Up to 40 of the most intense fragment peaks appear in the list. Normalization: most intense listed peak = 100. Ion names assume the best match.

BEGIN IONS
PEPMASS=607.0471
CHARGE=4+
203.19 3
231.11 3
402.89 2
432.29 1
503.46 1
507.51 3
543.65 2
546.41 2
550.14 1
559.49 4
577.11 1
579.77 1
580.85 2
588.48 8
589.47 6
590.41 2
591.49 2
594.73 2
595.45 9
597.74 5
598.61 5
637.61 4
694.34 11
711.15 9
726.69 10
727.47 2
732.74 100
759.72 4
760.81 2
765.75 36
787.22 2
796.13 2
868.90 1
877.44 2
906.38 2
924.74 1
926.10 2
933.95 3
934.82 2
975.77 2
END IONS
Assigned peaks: a_2 (203.19); b_2 (231.11); y_13 3+ (507.51); y_5 (559.49); y_11 2+ (637.61); y_18 3+ (694.34); y_12 2+ (711.15); y_19 3+ (732.74); y_20 3+ (765.75); b_14 2+ (796.13); b_16 2+ (933.95)
Top hit: MVDTKDSEVM[Oxidation]LSTHYLPSEVK
Probability: 98%
Runners-up: n/a
Error: +1.7 ppm
Matched intensity: 67%
Backbone bonds with an ion: 8 of 20
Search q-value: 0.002
Order not shown by the fragments: T4-E8, L11-H14, Y15-L16, P17-K21

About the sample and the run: The study covers Bathymodiolus thermophilus and Bathymodiolus azoricus. The proteins underwent trypsin digestion. Fragment tolerance: 0.5 m/z.